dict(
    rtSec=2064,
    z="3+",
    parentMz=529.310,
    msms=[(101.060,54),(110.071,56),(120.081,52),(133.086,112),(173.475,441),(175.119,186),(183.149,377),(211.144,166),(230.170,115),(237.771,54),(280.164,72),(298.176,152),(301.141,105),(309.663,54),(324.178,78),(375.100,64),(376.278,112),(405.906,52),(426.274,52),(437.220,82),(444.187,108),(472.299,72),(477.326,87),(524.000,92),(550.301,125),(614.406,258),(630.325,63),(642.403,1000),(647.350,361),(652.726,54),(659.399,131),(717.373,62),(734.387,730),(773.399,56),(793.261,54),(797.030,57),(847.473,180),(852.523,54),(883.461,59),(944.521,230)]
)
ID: [TMT6plex]-ELGIPISPLFDR (strong)
Modified residues: a TMT 6/10/11-plex tag on the N-terminus
Molecular formula: C71[13C]4H121N16[15N]O20
Matched intensity: 69%
Cleavages seen: 8 of 11
Neutral mass: 1584.908 Da
Matched peaks: 120.08 = Imm-F, 175.12 = y(1), 183.15 = int(IP-CO), 211.14 = int(IP), 230.17 = intact tag, 280.16 = int(PIS-H2O), 298.18 = int(PIS), 324.18 = y(5)(2+), 437.22 = y(3), 472.30 = b(2), 550.30 = y(4), 614.41 = a(4), 630.33 = y(5)-NH3, 642.40 = b(4), 647.35 = y(5), 734.39 = y(6), 847.47 = y(7), 852.52 = b(6), 944.52 = y(8)

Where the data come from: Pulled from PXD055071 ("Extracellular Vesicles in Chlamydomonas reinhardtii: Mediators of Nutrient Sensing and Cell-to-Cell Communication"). The sample originates from Chlamydomonas reinhardtii. Conditions of this sample: material: extracellular vesicles from culture medium. Digested with trypsin. The peptide ions were fragmented by HCD; the mass spectrometer was Orbitrap Fusion.